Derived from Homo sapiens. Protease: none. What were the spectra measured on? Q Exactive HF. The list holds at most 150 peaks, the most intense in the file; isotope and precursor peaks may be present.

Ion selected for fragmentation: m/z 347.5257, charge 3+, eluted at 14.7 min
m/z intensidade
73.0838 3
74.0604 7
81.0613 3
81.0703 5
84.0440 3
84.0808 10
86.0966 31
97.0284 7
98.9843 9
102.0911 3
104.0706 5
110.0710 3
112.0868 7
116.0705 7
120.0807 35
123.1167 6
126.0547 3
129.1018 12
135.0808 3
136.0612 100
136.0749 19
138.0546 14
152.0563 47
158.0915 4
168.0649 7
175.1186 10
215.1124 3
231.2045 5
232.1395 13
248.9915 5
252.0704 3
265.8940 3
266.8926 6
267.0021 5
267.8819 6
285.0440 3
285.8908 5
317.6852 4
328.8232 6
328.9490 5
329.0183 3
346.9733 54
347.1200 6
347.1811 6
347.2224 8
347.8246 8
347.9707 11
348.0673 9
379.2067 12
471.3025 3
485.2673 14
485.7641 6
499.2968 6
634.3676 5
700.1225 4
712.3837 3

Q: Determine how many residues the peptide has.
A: A total of 9 residues.

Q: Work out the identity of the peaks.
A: 175.1186 -> y1 +R, 232.1395 -> y2 +G, 379.2067 -> y3 +F, 712.3837 -> y6 +LGY, 485.2673 -> y8(2+) +TR, 499.2968 -> b5, 158.0915 -> y1-17, 215.1124 -> y2-17, 471.3025 -> a5, 74.0604 -> imm(T), 86.0966 -> imm(L/I), 112.0868 -> imm(R-17), 120.0807 -> imm(F), 136.0749 -> imm(Y), 485.7641 -> y8(2+) iso1

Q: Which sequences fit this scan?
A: ATRLGYFGR (very high, 99%)

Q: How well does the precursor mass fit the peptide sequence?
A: Compared with the calculated m/z (347.5260), the error amounts to -1.0 ppm.

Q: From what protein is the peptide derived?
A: RalBP1-associated Eps domain-containing protein 1 (REPS1, Q96D71), residues 58 to 66.

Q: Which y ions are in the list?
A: y1, y2, y3, y6 and y8.